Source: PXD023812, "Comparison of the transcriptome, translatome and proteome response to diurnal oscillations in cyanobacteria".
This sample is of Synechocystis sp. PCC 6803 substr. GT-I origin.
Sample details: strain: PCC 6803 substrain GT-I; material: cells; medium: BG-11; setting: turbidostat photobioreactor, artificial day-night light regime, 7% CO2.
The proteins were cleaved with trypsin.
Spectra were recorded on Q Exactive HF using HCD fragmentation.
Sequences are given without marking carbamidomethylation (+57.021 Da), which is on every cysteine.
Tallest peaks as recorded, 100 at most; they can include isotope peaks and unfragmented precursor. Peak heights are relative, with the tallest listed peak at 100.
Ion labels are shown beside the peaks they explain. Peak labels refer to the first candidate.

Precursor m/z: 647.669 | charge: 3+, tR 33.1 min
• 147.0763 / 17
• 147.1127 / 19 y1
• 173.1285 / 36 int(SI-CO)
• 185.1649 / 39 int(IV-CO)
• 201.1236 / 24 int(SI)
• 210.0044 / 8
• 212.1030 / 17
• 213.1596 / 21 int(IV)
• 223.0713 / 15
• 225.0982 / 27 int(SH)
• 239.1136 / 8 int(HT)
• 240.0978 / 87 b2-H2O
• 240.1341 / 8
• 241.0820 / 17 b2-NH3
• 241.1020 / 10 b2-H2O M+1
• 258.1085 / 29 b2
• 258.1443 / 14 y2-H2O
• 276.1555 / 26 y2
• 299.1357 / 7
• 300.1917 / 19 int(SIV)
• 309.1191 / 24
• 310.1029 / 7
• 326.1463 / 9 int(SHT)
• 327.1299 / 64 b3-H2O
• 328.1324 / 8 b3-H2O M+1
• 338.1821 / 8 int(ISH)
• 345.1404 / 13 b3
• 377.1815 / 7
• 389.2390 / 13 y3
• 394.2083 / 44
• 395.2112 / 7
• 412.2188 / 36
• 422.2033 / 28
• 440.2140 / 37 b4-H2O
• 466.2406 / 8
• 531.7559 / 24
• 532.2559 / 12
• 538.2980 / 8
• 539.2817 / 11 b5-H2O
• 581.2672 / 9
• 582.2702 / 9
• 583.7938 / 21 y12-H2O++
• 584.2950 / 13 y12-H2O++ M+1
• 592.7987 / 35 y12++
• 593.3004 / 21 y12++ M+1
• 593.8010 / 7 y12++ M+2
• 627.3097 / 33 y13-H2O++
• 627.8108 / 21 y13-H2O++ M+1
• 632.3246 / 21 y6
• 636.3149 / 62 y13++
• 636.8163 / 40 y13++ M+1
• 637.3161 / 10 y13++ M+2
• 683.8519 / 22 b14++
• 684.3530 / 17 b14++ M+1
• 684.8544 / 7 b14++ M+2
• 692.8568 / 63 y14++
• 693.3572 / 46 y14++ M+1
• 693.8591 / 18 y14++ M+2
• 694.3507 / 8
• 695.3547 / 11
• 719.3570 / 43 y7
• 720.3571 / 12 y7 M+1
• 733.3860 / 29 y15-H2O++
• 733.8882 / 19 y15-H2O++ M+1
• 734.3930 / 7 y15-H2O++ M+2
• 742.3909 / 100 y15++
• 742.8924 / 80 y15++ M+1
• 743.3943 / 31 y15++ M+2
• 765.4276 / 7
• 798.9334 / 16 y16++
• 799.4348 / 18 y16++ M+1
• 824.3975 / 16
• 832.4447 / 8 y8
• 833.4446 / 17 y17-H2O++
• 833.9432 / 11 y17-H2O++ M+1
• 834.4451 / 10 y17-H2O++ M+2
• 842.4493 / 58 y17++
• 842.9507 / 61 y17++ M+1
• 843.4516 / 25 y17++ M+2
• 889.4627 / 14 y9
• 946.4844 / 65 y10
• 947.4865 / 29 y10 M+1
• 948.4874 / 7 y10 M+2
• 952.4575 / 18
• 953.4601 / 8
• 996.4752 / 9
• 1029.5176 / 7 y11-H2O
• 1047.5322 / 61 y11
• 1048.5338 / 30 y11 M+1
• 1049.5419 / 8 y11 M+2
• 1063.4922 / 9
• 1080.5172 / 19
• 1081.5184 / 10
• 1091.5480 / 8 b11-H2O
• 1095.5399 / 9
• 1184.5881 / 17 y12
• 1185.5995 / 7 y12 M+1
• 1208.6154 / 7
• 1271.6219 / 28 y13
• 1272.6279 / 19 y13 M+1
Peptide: EQSIVISHTGGLSGGEIEK
Certainty: firm
Elemental formula: C82H137N23O31
Calculated mass: 1939.9851 Da
Intensity explained: 81%
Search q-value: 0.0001
From protein: Chaperone protein dnaK1 (dnaK1, Q55154)
Protein positions: 491-509
Precursor neutral mass: 1939.985 Da